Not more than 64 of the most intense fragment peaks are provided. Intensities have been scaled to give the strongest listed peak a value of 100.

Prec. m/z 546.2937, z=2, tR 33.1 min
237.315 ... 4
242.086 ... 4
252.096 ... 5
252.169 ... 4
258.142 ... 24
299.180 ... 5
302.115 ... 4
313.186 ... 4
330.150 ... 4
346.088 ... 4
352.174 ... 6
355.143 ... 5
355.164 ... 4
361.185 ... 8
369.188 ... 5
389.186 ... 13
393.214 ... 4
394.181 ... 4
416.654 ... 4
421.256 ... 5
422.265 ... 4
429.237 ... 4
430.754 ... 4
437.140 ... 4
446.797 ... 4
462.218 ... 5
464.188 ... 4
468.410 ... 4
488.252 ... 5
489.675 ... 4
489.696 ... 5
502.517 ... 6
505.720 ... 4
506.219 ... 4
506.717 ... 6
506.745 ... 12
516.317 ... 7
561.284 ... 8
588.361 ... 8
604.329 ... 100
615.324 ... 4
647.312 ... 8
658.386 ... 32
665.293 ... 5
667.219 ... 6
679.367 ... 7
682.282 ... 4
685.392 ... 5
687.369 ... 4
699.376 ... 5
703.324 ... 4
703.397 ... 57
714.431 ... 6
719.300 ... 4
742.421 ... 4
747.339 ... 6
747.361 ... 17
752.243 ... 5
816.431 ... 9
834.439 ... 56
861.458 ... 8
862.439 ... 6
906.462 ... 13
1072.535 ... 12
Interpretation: SGLMVGLGETK 0.90
PTMs: none; Calculated monoisotopic mass: 1090.5692 Da; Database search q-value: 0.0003; From protein: Lipoyl synthase (lipA, B8GW82); Taxon: Caulobacter vibrioides; Precursor neutral mass: 1090.573 Da
Ions assigned: 258.142: b3 | 389.186: b4 | 488.252: b5 | 604.329: y6 | 685.392: y7-H2O | 703.397: y7 | 816.431: y8-H2O | 834.439: y8

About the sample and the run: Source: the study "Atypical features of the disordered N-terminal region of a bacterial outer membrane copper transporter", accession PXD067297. organism=Caulobacter vibrioides NA1000. The sample: strain: NA1000; medium: PYE. Protein cleavage by trypsin. Spectra were acquired on timsTOF Pro.